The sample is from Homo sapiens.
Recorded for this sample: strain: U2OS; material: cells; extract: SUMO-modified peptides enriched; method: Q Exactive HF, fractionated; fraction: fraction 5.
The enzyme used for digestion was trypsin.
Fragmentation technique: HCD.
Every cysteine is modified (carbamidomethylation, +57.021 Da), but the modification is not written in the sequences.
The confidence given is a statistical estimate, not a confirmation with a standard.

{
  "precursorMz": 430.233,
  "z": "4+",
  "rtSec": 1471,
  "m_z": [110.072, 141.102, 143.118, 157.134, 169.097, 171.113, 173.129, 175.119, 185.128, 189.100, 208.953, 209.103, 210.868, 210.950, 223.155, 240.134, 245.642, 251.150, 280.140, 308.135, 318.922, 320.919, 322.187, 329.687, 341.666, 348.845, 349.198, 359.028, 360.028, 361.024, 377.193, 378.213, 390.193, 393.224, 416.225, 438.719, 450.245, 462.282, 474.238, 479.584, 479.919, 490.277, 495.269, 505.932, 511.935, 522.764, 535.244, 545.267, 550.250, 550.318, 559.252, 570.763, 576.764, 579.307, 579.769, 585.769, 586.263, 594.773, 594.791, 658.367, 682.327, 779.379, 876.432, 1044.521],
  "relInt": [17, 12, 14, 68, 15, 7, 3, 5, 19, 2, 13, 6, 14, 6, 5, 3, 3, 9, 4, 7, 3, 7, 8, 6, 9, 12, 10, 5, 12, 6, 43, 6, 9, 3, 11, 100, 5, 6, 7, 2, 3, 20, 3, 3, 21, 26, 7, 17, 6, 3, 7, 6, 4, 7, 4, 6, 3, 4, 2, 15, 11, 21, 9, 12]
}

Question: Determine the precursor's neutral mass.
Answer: From (m/z − 1.00728) × 4 we get 1716.903 Da.

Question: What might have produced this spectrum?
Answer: ALPAAHIPAPPHEGSPR
P(correct): 99%

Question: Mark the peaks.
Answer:
175.119: y1
416.225: y4
545.267: y5
682.327: y6
341.666: y6++
779.379: y7
390.193: y7++
876.432: y8
438.719: y8++
474.238: y9++
1044.521: y10
522.764: y10++
348.845: y10+++
579.307: y11++
479.584: y14+++
511.935: y15+++
185.128: b2
157.134: a2
141.102: internal PA-CO
169.097: internal PA
209.103: internal AH
223.155: internal HI-CO
240.134: internal PAA
251.150: internal HI
280.140: internal AAH
322.187: internal AHI
377.193: internal PAAH
393.224: internal AAHI
490.277: internal PAAHI
110.072: imm. H
479.919: y14+++ isotope

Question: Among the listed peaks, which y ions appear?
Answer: y1, y4, y5, y6, y7, y8, y9, y10, y11, y14 and y15.